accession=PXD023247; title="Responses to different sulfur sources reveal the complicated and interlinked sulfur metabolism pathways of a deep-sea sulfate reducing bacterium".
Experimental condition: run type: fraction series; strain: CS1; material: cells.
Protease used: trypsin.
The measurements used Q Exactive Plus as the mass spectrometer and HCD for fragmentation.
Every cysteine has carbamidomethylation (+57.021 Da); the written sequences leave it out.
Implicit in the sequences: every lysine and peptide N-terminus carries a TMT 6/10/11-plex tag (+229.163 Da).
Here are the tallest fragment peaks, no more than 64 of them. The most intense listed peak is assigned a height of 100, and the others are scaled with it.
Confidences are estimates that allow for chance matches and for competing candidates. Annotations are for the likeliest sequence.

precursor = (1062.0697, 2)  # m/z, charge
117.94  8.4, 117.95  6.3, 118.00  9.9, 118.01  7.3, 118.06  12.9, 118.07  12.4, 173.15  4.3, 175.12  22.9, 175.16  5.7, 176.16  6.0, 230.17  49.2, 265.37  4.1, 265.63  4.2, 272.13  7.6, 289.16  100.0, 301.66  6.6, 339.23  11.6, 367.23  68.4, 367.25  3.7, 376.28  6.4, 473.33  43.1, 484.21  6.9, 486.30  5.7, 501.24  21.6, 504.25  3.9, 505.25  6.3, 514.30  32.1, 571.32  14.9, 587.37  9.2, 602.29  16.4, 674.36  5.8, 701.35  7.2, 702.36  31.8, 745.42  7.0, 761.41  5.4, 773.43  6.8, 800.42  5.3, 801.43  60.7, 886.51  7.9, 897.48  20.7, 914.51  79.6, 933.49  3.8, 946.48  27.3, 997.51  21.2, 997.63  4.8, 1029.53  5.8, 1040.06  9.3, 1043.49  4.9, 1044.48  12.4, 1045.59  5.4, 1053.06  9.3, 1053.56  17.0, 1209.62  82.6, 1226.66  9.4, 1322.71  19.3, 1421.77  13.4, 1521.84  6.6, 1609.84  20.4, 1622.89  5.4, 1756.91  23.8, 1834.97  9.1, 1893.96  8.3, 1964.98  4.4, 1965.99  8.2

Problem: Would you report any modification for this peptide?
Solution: No, there is none to report.

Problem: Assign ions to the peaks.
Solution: y1 (175.12); intact tag (230.17); y2-NH3 (272.13); y2 (289.16); a1 (339.23); b1 (367.23); y4-NH3 (484.21); a2 (486.30); y4 (501.24); b2 (514.30); b3 (571.32); y5 (602.29); a4 (674.36); y6 (701.35); b4 (702.36); a5 (773.43); y7 (800.42); b5 (801.43); a6 (886.51); y8 (897.48); b6 (914.51); prec-H2O^2 (1053.06); prec-NH3^2 (1053.56); y11 (1209.62); b9 (1226.66); y12 (1322.71); y13 (1421.77); b12 (1521.84); y15 (1609.84); b13 (1622.89); y16 (1756.91); b15 (1834.97)

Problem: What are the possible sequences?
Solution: HFGMVIPSQPVVTPDNR
Est. probability: 0.99
Alternatives: nothing close